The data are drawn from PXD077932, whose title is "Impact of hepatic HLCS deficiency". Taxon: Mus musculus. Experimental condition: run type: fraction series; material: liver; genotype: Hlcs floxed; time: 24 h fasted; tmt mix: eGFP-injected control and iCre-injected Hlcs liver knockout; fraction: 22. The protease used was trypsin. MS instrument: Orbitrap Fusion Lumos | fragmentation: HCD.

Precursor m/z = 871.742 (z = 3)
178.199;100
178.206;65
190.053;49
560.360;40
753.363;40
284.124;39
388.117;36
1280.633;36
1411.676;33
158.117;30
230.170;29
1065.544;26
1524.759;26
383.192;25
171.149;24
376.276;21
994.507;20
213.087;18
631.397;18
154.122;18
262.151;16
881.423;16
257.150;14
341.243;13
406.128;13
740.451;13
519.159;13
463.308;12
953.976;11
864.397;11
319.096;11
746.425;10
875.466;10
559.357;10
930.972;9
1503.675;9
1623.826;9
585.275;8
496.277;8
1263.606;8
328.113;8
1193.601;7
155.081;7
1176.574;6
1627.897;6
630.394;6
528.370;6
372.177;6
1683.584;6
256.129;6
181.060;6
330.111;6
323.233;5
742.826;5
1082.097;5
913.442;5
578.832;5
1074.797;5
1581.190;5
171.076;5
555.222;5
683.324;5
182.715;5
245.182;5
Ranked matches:
1. [Acetyl]-M[Oxidation]ESMVAPGEVLMSQAIQPAHADSR: 99%
Molecular formula: C108H177N31O38S3
Share of listed intensity explained: 44%
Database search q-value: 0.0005
Protein: Acetyl-coenzyme A thioesterase (Acot12, Q9DBK0)
Taxon: Mus musculus
Precursor neutral mass: 2612.204 Da
Peak annotations:
190.053 → b1
753.363 → y7
284.124 → internal PGE
388.117 → b3-H2O
1280.633 → y12
1411.676 → y13
1065.544 → y10
1524.759 → y14
383.192 → internal PGEV
994.507 → y9
262.151 → y2
881.423 → y8
406.128 → b3
519.159 → b4-H2O
953.976 → y18²⁺
864.397 → y8-NH3
319.096 → b2
1623.826 → y15
585.275 → y5
496.277 → internal PGEVL
1263.606 → y12-NH3
1193.601 → y11
1176.574 → y11-NH3